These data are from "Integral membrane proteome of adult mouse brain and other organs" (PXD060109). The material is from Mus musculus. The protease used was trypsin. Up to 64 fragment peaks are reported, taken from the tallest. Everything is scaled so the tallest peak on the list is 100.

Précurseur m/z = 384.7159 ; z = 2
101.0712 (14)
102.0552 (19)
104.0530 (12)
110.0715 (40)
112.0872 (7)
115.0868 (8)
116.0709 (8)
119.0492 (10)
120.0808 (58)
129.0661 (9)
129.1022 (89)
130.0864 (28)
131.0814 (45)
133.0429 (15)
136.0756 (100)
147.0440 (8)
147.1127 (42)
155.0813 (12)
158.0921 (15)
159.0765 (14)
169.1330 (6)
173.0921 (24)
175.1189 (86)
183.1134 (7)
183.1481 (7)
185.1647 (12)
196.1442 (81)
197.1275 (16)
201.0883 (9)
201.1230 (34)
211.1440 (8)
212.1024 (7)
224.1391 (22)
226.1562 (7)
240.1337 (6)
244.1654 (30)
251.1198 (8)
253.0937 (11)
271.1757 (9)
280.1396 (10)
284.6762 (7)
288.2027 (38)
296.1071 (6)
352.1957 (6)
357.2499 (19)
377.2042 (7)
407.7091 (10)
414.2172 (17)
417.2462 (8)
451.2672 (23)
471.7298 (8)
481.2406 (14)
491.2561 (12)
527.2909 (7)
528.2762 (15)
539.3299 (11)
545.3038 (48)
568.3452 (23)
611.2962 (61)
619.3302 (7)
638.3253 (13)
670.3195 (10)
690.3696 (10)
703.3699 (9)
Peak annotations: 147.1127 [y1 +K]; 357.2499 [y3 +PL]; 568.3452 [y5 +PN]; 284.6762 [y5++]; 201.0883 [b2 +AE]; 129.1022 [y1-H2O]; 130.0864 [y1-NH3]; 173.0921 [a2]; 102.0552 [E immonium]
Match: AEPNPLK
Confidence: fair